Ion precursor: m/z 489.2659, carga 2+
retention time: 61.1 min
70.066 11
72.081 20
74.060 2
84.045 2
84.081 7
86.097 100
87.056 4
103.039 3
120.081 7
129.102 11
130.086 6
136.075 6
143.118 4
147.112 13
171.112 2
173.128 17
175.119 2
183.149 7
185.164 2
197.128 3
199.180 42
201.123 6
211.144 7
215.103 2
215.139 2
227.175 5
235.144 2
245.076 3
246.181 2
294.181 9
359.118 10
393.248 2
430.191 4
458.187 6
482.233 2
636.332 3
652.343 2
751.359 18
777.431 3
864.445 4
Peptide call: LIDENVFK (secure, 99%)
Modified residues: none
Molecular formula: C45H72N10O14
Precursor error: -5.8 ppm
Intensity explained: 75%
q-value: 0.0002
Protein: Post-transcriptional regulator MKT1 (MKT1, P40850)
Location: 808-815
Measured neutral mass: 976.517 Da
Ions assigned:
- imm V, 72.081
- imm E-H2O, 84.045
- imm K-NH3, 84.081
- imm L/I, 86.097
- imm N, 87.056
- imm F, 120.081
- y1-H2O, 129.102
- y1-NH3, 130.086
- y1, 147.112
- a2, 199.180
- b2, 227.175
- int. DE, 245.076
- y2, 294.181
- int. DEN, 359.118
- y3, 393.248
- int. DENV, 458.187
- y5, 636.332
- y6, 751.359
- y7, 864.445

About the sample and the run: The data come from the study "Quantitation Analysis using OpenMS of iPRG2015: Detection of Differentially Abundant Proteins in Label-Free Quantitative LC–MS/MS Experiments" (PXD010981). Sampled organism(s): Saccharomyces cerevisiae. Enzymatic digestion was performed using trypsin. Acquired on Q Exactive with HCD.